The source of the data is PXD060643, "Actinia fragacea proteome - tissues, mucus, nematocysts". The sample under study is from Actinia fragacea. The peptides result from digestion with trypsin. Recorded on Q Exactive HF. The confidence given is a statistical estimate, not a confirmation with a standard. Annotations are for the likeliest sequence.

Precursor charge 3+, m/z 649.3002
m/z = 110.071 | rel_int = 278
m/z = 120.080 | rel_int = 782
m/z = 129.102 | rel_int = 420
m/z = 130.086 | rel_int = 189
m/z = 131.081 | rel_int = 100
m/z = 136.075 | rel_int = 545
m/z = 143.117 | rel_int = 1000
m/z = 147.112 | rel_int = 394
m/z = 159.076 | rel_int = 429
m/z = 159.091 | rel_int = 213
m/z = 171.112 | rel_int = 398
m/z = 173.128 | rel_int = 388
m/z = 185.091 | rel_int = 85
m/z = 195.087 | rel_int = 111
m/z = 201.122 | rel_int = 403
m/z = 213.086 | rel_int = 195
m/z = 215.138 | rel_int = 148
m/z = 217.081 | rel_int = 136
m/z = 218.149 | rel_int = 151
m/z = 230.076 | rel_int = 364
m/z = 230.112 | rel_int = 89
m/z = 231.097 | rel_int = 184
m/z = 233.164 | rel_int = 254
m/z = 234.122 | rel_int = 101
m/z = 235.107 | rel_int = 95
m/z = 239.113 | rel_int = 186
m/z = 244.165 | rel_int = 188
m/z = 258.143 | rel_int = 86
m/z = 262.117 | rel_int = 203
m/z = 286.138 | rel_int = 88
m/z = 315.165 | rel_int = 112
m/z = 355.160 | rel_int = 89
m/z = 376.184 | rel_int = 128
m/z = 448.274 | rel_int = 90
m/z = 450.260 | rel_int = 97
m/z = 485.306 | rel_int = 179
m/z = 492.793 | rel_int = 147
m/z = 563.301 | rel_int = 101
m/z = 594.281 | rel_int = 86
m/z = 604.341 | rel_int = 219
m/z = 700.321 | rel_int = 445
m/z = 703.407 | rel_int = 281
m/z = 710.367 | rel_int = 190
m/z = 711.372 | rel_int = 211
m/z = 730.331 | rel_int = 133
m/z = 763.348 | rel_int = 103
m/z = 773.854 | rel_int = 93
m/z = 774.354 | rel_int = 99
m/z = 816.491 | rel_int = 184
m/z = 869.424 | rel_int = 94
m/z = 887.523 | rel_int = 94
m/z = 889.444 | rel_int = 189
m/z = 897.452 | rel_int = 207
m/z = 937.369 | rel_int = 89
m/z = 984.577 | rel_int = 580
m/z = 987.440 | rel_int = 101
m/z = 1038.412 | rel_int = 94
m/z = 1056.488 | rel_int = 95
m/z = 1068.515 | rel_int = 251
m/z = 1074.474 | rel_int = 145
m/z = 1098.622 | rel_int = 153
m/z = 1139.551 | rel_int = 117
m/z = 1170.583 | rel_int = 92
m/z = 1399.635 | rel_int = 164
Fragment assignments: 147.11 y(1)+; 218.15 y(2)+; 763.35 y(6)+; 987.44 y(8)+; 1074.47 y(9)+; 594.28 y(10)++; 1399.64 y(12)+; 700.32 y(12)++; 773.85 y(13)++; 171.11 b(2)+; 286.14 b(3)+; 129.10 y(1)-H2O+; 130.09 y(1)-NH3+; 201.12 y(2)-NH3+; 143.12 a(2)+; 258.14 a(3)+; 110.07 imm. H; 120.08 imm. F; 159.09 imm. W; 774.35 y(13)++ M+1
Putative peptide: AVDNFPDLSSHNNWMAK
How sure: 0.99
Modifications: none
Chemical formula: C85H124N24O27S
Intensity explained: 41%
Bonds covered: 10 of 16
Protein: creatine kinase (LOC116295265, A0A6P8I1Y8)
Observed mass: 1944.879 Da